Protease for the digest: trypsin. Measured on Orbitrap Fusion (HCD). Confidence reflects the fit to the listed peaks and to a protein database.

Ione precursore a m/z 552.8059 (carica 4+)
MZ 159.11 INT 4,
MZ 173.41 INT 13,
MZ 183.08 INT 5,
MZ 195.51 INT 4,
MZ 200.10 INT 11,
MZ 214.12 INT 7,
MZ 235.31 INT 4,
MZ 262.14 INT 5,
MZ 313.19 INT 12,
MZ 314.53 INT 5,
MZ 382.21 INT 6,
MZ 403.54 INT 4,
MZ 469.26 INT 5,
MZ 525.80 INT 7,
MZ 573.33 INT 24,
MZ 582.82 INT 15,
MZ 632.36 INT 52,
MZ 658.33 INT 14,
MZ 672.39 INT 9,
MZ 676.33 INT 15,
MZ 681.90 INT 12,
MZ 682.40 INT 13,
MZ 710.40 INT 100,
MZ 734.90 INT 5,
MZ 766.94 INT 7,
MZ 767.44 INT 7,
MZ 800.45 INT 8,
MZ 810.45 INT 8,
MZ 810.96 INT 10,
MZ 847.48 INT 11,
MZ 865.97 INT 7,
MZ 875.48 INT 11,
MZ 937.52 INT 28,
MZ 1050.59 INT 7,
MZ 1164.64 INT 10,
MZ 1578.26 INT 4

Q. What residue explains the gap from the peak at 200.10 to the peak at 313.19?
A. Delta = 113.09; match: leucine or isoleucine (L/I) (residue mass 113.08).

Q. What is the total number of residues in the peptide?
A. 20 residues long.

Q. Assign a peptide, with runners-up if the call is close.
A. AQLFESLGVVNIHQVPTLDK (0.99)

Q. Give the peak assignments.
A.
ion	m/z
y2	262.14
y5	573.33
y6	672.39
y7	800.45
y8	937.52
y8(2+)	469.26
y9	1050.59
y9(2+)	525.80
y10	1164.64
y10(2+)	582.82
y11(2+)	632.36
y12(2+)	681.90
y13(2+)	710.40
y14(2+)	766.94
y15(2+)	810.45
b2	200.10
b3	313.19
b6	676.33
y16-H2O(2+)	865.97
b2-NH3	183.08
b6-H2O	658.33
internal VN	214.12
y12(2+) 13C	682.40
y14(2+) 13C	767.44

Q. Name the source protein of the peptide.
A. Large ribosomal subunit protein uL5 (rplE, A0A0D8FXN9), residues 21 to 40.

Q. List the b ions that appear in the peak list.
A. b2, b3 and b6.

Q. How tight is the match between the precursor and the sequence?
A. Error in ppm: -0.2 (calculated m/z 552.8060).

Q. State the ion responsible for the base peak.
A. m/z 710.40 is identified as y13(2+), representing the last 13 residues (GVVNIHQVPTLDK), charge 2+.